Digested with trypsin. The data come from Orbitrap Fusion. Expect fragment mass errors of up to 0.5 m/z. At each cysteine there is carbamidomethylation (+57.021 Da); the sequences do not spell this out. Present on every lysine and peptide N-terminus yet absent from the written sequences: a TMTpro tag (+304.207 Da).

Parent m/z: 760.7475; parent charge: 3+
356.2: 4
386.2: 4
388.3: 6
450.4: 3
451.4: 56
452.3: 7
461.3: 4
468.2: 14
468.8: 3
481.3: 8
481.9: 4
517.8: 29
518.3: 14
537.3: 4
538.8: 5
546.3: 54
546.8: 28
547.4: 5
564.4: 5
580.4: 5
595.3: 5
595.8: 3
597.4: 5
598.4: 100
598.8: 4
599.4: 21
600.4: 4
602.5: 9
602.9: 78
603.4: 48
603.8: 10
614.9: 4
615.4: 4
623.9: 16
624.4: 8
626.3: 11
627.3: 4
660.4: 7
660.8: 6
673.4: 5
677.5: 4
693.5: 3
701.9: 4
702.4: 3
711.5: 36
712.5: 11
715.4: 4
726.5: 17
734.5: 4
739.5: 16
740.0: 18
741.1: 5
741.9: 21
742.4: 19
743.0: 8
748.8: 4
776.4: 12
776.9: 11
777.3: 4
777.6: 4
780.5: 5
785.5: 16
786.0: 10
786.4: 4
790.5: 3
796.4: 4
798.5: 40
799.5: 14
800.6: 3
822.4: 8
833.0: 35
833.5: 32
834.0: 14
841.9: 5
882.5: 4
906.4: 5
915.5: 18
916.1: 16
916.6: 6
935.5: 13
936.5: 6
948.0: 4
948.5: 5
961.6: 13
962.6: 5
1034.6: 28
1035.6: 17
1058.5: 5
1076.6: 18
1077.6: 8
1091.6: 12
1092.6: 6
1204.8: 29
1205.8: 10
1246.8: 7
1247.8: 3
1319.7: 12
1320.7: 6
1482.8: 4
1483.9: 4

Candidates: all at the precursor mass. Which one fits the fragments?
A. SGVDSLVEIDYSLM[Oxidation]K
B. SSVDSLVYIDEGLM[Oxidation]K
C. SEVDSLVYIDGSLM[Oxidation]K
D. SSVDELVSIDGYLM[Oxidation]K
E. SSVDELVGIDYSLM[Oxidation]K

The answer is E. Per candidate, the matched b and y ions number 16 for A, 6 for B, 12 for C, 12 for D and 21 for E.

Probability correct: 99%
Peak identities: y3²⁺ 356.2; y1 451.4; y1 isotope 452.3; y5²⁺ 481.3; b7²⁺ 517.8; b8²⁺ 546.3; y2-H2O 580.4; y7²⁺ 595.3; y2 598.4; b9²⁺ 602.9; y8²⁺ 623.9; b10²⁺ 660.4; y9²⁺ 673.4; y3 711.5; y3 isotope 712.5; b11²⁺ 741.9; b12-H2O²⁺ 776.4; y4-H2O 780.5; b12²⁺ or y11-H2O²⁺ 785.5; y4 798.5; y4 isotope 799.5; b5 822.4; b13-H2O²⁺ 833.0; b14²⁺ 915.5; b6 935.5; b6 isotope 936.5; y5 961.6; y5 isotope 962.6; b7 1034.6; b7 isotope 1035.6; y6 1076.6; y6 isotope 1077.6; b8 1091.6; b8 isotope 1092.6; b9 1204.8; b9 isotope 1205.8; y8 1246.8; y8 isotope 1247.8; b10 1319.7; b10 isotope 1320.7; b11 1482.8; b11 isotope 1483.9